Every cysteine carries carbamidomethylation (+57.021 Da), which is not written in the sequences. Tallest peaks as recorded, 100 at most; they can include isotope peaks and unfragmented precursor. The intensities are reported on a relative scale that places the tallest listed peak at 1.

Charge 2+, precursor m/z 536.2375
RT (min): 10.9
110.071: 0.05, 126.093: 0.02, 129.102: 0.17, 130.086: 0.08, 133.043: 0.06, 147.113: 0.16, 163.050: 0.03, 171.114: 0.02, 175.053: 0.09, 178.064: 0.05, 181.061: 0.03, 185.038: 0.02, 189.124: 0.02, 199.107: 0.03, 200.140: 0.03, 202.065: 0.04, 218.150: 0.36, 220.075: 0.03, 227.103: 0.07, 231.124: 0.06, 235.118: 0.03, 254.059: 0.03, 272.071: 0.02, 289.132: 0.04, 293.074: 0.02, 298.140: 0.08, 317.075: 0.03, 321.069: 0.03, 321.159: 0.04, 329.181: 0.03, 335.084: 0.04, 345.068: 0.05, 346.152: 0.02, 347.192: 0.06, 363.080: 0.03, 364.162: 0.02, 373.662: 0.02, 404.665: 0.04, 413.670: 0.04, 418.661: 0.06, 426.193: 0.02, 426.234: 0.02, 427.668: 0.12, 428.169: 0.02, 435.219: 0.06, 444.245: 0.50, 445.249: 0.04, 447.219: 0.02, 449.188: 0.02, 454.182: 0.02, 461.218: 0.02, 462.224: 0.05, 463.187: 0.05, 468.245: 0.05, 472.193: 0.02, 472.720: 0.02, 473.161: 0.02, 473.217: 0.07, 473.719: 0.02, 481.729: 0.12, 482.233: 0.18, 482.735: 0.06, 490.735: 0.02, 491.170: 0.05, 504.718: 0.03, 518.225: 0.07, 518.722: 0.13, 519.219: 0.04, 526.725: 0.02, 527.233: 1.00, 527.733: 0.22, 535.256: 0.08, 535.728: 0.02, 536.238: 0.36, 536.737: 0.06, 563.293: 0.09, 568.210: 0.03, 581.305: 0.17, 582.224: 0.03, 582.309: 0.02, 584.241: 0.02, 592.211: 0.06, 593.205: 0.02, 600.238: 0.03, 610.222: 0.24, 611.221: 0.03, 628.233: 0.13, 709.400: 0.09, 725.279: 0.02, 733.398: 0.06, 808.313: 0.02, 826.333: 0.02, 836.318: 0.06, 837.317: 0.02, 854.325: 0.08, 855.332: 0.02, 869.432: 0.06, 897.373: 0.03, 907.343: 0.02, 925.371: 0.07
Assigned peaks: 147.113 is y1 +K, 218.150 is y2 +A, 347.192 is y3 +E, 444.245 is y4 +P, 581.305 is y5 +H, 709.400 is y6 +K, 869.432 is y7 +C, 435.219 is y7++, 363.080 is b2 +(ac)-CC, 491.170 is b3 +K, 628.233 is b4 +H, 725.279 is b5 +P, 854.325 is b6 +E, 427.668 is b6++, 925.371 is b7 +A, 463.187 is b7++, 129.102 is y1-H2O, 130.086 is y1-NH3, 200.140 is y2-H2O, 329.181 is y3-H2O, 426.234 is y4-H2O, 563.293 is y5-H2O, 345.068 is b2-H2O, 473.161 is b3-H2O, 610.222 is b4-H2O, 836.318 is b6-H2O, 418.661 is b6-H2O++, 454.182 is b7-H2O++, 175.053 is a1, 335.084 is a2, 600.238 is a4, 826.333 is a6, 897.373 is a7, 527.233 is p-H2O++, 536.238 is p++, 199.107 is int PE-CO, 227.103 is int PE, 235.118 is int HP, 289.132 is int CK, 298.140 is int PEA, 346.152 is int HPE-H2O, 364.162 is int HPE, 426.193 is int CKH, 110.071 is H immonium, 133.043 is C(cam) immonium, 428.169 is b6++ iso1, 445.249 is y4 iso1, 527.733 is p-H2O++ iso1, 536.737 is p++ iso1, 582.309 is y5 iso1, 611.221 is b4-H2O iso1, 837.317 is b6-H2O iso1, 855.332 is b6 iso1
Putative IDs:
#1 (ac)-CCKHPEAK - 0.99
Formula: C43H70N14O14S2
Theoretical neutral mass: 1070.4637 Da
Matched intensity: 74%
Cleavages seen: 7 of 7
Protein's organism: Homo sapiens
Residues whose order the peaks leave open: none

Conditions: Organism of origin: Homo sapiens. Proteins were proteolysed with trypsin. MS/MS fragmentation: HCD.